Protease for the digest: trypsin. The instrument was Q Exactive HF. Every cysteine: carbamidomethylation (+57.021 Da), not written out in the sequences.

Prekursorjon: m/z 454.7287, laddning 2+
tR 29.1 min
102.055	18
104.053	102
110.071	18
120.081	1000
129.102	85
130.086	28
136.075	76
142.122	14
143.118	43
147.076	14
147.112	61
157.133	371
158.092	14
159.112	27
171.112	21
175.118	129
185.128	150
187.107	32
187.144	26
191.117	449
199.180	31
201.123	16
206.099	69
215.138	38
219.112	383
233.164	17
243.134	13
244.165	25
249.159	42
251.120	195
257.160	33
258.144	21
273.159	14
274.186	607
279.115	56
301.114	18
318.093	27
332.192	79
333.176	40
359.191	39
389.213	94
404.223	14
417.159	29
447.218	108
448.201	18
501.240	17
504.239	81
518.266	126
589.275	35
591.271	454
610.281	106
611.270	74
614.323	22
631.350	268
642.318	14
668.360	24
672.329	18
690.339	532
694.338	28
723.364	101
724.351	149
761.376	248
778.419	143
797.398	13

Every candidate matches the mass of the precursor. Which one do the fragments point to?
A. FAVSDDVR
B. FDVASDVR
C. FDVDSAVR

Option A: FAVSDDVR. Per candidate, the matched b and y ions number 8 for A, 4 for B and 3 for C.

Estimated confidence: very strong
Fragment annotation: 120.08 Imm-F; 274.19 y2; 690.34 y6; 591.27 y5; 191.12 a2; 219.11 b2; 761.38 y7; 175.12 y1; 389.21 y3; 504.24 y4; 143.12 internal AV-CO; 257.16 y2-NH3; 187.11 internal VS; 417.16 internal VSDD; 318.09 internal SDD; 159.11 internal VS-CO; 171.11 internal AV; 258.14 internal AVS; 672.33 y6-H2O; 158.09 y1-NH3
Probable co-eluting peptide: ALLYDGQK/2 at m/z 454.25, with 147.11 y1; 185.13 b2; 332.19 y3; 447.22 y4; 610.28 y5; 723.36 y6